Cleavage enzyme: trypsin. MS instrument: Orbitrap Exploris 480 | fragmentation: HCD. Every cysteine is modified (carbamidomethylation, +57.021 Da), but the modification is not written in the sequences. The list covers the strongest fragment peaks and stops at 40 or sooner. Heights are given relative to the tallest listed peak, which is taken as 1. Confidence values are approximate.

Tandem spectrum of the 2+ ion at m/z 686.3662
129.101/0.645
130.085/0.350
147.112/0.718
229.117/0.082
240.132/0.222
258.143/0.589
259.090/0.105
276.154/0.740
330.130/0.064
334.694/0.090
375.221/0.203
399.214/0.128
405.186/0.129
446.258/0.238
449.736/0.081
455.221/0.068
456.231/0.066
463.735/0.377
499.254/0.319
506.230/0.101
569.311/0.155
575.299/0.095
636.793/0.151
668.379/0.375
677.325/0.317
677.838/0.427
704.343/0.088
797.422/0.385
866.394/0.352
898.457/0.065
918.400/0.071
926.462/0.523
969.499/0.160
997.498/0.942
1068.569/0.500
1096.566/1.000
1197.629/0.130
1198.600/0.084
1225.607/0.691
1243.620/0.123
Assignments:
147.112 → y(1)+
276.154 → y(2)+
375.221 → y(3)+
446.258 → y(4)+
575.299 → y(5)+
704.343 → y(6)+
456.231 → b(4)+
569.311 → b(5)+
668.379 → b(6)+
334.694 → b(6)++
797.422 → b(7)+
399.214 → b(7)++
926.462 → b(8)+
463.735 → b(8)++
997.498 → b(9)+
499.254 → b(9)++
1096.566 → b(10)+
1225.607 → b(11)+
129.101 → y(1)-H2O+
130.085 → y(1)-NH3+
258.143 → y(2)-H2O+
455.221 → b(8)-NH3++
969.499 → a(9)+
1068.569 → a(10)+
229.117 → VE internal
259.090 → EE internal
330.130 → EEA internal
Candidate sequences: {"RGNQIVEEAVEK": "99%"}
Formula: C57H98N18O21
Mass error: +1.8 ppm
Share of listed intensity explained: 81%
Bond coverage: 8 of 11
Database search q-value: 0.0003